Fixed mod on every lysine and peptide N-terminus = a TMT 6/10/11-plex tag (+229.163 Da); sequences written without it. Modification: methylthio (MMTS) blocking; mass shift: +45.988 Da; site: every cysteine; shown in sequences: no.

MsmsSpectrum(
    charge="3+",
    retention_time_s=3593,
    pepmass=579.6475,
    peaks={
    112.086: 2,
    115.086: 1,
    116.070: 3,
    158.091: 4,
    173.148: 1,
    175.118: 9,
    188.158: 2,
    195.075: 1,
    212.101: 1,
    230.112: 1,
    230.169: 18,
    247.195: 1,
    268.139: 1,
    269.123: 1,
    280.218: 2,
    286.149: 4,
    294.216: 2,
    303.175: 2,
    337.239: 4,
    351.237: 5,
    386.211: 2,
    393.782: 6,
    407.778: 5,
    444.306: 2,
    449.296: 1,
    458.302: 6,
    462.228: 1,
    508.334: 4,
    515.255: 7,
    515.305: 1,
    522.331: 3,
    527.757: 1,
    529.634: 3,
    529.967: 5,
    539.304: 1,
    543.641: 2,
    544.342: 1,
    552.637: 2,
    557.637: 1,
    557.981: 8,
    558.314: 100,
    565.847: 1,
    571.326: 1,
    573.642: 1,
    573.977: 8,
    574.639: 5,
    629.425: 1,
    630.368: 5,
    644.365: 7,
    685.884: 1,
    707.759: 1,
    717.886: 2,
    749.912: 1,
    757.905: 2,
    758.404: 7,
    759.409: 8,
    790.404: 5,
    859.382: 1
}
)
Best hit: KNLTQDEM[+15.9949]QR
Confidence: firm
Precursor error: -4.9 ppm; Bond coverage: 8 of 9; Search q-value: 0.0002; Protein: Eukaryotic translation initiation factor 3 subunit A (Eif3a, Q1JU68); Species: Rattus norvegicus; Neutral mass: 1735.921 Da; Order not fixed by the main ion series: D6-E7
Peak labels: 112.086 is R-NH3 immonium, 158.091 is y1-NH3, 175.118 is y1, 230.169 is tag ion, 286.149 is y2-NH3, 294.216 is b1²⁺, 303.175 is y2, 351.237 is b2²⁺, 386.211 is y3-CH4SO, 407.778 is b3²⁺, 449.296 is b4-H2O²⁺, 458.302 is b4²⁺, 515.255 is y4-CH4SO, 522.331 is b5²⁺, 558.314 is precursor-CH4SO³⁺, 571.326 is b6-NH3²⁺, 573.642 is precursor-H2O³⁺, 573.977 is precursor-NH3³⁺, 644.365 is b7²⁺, 717.886 is b8²⁺, 859.382 is y7-CH4SO

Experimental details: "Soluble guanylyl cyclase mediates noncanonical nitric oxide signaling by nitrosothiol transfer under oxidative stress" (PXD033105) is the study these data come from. The study covers Mus musculus and Rattus norvegicus. Digest: trypsin. The experiment used Q Exactive HF as its mass spectrometer.